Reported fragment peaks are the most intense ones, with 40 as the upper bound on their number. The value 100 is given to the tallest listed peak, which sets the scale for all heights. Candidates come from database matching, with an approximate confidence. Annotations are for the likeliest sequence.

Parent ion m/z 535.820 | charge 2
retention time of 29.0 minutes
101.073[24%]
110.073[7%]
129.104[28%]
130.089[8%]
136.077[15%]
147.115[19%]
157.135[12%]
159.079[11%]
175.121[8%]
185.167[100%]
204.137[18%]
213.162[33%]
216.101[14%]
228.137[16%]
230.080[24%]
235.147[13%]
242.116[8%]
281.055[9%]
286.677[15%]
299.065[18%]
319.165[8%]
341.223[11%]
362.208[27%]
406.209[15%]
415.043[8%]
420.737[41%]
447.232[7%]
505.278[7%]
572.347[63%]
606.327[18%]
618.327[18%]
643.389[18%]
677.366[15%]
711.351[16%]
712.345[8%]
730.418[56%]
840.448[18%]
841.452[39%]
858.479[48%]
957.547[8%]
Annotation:
- 147.115: y1+ +K
- 362.208: y3+ +SQ
- 572.347: y5+ +PI
- 286.677: y5++
- 643.389: y6+ +A
- 730.418: y7+ +S
- 858.479: y8+ +Q
- 957.547: y9+ +V
- 213.162: b2+ +IV
- 341.223: b3+ +Q
- 129.104: y1-H2O+
- 130.089: y1-NH3+
- 841.452: y8-NH3+
- 420.737: y8-H2O++
- 185.167: a2+
- 159.079: SA internal
- 216.101: QS internal
- 228.137: VQ internal
- 101.073: imm(Q)
Peptide call: IVQSAPISQK
Confidence: high, 99%
Elemental formula: C47H83N13O15
Theoretical neutral mass: 1069.6132 Da
Intensity explained: 68%
Bond coverage: 7 of 9
Observed mass: 1069.625 Da

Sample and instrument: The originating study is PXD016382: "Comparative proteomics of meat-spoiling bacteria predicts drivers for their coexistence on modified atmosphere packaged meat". Sample conditions: material: bacterial cells; medium: meat simulation medium; time: exponential growth phase. Proteins were cut into peptides with trypsin. The fragmentation method was HCD, and the measurements were made on Q Exactive HF-X.